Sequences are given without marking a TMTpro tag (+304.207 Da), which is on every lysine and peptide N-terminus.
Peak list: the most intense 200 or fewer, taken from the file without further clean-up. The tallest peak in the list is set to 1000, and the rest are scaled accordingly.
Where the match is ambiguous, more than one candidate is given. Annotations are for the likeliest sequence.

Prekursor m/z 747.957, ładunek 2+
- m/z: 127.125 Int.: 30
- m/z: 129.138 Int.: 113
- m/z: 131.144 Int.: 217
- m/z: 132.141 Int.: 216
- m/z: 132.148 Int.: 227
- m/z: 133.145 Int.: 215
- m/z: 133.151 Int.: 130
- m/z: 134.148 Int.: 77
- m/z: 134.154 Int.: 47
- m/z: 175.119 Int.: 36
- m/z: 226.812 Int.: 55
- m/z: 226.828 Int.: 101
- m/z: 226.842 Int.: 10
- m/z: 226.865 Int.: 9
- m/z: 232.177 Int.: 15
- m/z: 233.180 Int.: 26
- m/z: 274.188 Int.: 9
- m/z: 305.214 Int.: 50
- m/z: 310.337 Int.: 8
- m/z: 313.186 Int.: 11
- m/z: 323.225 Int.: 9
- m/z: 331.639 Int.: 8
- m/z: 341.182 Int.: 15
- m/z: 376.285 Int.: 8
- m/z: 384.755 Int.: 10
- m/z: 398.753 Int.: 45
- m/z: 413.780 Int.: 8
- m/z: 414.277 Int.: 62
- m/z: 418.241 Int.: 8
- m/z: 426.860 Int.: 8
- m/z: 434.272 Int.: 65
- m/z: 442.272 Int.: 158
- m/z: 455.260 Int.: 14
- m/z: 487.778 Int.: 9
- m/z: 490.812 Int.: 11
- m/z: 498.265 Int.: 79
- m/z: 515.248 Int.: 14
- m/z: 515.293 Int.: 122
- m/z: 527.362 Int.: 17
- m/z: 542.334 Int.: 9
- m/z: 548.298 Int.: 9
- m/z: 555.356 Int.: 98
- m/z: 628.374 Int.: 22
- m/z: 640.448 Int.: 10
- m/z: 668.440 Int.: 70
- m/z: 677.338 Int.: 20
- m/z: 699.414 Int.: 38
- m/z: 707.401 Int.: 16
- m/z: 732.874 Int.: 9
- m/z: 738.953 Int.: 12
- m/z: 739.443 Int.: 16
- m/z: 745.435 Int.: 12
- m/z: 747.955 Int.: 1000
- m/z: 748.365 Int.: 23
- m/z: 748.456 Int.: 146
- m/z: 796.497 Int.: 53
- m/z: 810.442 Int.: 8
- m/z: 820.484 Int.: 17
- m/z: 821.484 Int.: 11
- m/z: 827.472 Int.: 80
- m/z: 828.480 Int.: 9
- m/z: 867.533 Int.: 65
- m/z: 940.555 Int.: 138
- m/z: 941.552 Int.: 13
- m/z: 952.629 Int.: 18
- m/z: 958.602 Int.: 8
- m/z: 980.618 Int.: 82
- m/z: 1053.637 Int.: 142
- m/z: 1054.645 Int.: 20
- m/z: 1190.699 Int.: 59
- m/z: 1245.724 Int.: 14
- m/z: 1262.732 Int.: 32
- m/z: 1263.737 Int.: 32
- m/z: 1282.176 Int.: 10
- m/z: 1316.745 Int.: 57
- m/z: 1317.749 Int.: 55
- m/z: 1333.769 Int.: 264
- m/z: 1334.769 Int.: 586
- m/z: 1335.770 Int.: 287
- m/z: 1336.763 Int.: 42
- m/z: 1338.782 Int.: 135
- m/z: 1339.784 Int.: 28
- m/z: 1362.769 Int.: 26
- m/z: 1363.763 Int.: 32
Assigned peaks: y1 = 175.119, y2 = 274.188, y4 = 418.241, y5 = 515.293, y6 = 628.374, y7 = 699.414, y8 = 827.472, y9 = 940.555, y10 = 1053.637, b1 = 442.272, b2 = 555.356, b3 = 668.440, b4 = 796.497, b5 = 867.533, b5^2 = 434.272, b6 = 980.618, b6^2 = 490.812, y5-17 = 498.265, y8-17 = 810.442, a1 = 414.277, a2 = 527.362, a3 = 640.448, a6 = 952.629, p-18^2 = 738.953, p-17^2 = 739.443, p^2 = 747.955, int(LQA) = 313.186, int(PGSV) = 341.182, whole tag = 305.214, reporter ion = 127.125, reporter ion = 129.138, reporter ion = 131.144, reporter ion = 132.141, reporter ion = 132.148, reporter ion = 133.145, reporter ion = 133.151, reporter ion = 134.148, reporter ion = 134.154, p^2 M+1 = 748.456, y8 M+1 = 828.480, y9 M+1 = 941.552, y10 M+1 = 1054.645
First choice: HLLQALPGSVR
Estimated confidence: high
Close rivals: none
Mods: only the fixed ones; Elemental formula: C61[13C]7H116N18[15N]2O17; Monoisotopic mass: 1493.9003 Da; Cleavages seen: 9 of 10; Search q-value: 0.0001; Stretches of unproven order: G8-S9

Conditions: Peptides were produced with trypsin as the protease. The spectra were recorded on Orbitrap Fusion Lumos.